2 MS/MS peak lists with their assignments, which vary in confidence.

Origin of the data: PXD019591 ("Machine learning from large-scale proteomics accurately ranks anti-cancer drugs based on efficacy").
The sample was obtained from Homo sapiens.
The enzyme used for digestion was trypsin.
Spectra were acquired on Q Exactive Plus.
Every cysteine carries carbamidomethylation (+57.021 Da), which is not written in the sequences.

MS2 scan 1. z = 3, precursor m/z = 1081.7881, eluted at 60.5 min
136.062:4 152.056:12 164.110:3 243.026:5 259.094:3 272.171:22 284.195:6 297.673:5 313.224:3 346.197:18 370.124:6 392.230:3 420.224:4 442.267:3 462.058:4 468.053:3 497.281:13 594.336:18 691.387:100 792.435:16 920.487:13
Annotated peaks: 272.171 [y2]; 497.281 [y4]; 594.336 [y5]; 297.673 [y5(2+)]; 691.387 [y6]; 346.197 [y6(2+)]; 792.435 [y7]; 920.487 [y8]; 284.195 [b3]; 259.094 [int. EE]; 420.224 [int. PPPQ]
Peptide: IGLLGEYGGDS[+79.9663]DYEEEEEEEQTPPPQPR
Chance of being right: 70%
Runners-up: IGLLGEY[+79.9663]GGDSDYEEEEEEEQTPPPQPR (confidence 10%); IGLLGEYGGDSDY[+79.9663]EEEEEEEQTPPPQPR (confidence 10%)
The doubt is over which residue is modified.
Observed mass: 3242.342 Da

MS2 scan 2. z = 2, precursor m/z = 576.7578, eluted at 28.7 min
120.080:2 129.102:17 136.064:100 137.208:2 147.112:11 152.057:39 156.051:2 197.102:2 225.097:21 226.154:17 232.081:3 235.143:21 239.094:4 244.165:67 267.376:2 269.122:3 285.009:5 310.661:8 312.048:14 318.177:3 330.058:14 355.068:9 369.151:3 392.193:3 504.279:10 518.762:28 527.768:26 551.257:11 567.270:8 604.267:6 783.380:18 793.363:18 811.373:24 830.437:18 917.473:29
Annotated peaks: 147.112 [y1]; 244.165 [y2]; 504.279 [y4]; 225.097 [b2]; 369.151 [b4]; 129.102 [y1-H2O]; 226.154 [y2-H2O]; 830.437 [y8-H3PO4]; 917.473 [y9-H3PO4]; 551.257 [b6-H3PO4]; 811.373 [b8-H3PO4]; 197.102 [a2]; 527.768 [p-H3PO4(2+)]
Peptide: HSGSIS[+79.9663]PYPK
Chance of being right: 95%
Mods: phosphorylation on S6; Observed mass: 1151.501 Da; Residues the ladder does not order: H1-S2, G3-S4, I5-S6, P7-Y8